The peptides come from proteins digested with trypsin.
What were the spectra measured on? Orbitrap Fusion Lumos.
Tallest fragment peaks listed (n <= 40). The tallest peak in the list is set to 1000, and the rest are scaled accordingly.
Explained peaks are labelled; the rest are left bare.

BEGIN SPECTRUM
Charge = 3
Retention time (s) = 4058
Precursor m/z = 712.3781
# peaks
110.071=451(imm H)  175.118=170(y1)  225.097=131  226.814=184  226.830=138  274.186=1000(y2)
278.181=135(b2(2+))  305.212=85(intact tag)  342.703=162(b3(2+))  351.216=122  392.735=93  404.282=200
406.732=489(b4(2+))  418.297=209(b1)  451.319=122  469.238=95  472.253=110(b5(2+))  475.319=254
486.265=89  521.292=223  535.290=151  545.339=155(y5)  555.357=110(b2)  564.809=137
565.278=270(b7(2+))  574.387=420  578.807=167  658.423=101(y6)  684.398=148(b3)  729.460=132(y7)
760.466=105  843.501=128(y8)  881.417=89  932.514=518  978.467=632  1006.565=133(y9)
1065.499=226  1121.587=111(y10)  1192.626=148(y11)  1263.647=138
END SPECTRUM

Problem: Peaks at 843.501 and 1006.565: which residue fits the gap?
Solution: Difference 163.064, in line with tyrosine (Y) (residue mass 163.063).

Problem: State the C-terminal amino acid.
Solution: The residue is arginine (R).

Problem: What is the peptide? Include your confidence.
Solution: {"[TMTpro]-LHEQMADYNALGITVR": 0.99}

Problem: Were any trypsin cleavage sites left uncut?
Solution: It has none.

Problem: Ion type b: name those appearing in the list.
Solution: b1, b2, b3, b4, b5 and b7.